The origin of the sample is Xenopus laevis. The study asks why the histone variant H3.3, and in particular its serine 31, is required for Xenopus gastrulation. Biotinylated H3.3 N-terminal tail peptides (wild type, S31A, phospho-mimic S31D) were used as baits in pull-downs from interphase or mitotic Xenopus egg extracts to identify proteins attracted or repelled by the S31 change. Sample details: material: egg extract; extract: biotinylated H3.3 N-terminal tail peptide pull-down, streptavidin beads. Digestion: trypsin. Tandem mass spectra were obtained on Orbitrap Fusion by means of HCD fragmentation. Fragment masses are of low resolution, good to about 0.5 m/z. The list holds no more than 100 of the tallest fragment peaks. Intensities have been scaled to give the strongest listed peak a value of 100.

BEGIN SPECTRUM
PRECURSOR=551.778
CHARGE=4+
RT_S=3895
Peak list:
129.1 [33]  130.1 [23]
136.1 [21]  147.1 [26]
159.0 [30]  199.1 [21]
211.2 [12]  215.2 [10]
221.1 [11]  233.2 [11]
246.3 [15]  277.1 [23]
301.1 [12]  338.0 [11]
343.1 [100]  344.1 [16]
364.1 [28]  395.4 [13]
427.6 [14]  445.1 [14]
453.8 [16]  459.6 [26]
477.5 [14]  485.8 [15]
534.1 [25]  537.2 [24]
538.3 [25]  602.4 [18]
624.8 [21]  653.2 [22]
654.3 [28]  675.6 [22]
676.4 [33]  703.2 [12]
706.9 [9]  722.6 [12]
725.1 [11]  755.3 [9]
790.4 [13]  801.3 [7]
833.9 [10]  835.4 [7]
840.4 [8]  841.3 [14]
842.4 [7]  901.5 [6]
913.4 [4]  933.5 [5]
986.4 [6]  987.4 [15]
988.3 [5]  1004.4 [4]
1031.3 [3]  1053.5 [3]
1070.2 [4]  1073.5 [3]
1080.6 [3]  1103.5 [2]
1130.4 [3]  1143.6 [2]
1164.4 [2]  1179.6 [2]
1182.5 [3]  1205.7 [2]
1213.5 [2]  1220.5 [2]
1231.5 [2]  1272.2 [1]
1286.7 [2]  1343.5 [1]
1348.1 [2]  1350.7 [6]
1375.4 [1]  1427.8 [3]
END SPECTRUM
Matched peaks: 790.4 [y6]; 445.1 [y7^2]; 986.4 [y8]; 1073.5 [y9]; 537.2 [y9^2]; 703.2 [y12^2]; 901.5 [b8]; 159.0 [a2]; 538.3 [y4 or b5]; 653.2 [b6 or y5]; 833.9 [y14^2 or b15^2]
Suggested sequence: SVDVHDFTVMSPVHDIHIR
Probability: 99%
Modifications: none | Formula: C97H150N28O29S | Calculated monoisotopic mass: 2203.0844 Da | Explained intensity: 17% | Cleavages seen: 6 of 18 | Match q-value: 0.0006 | Precursor neutral mass: 2203.083 Da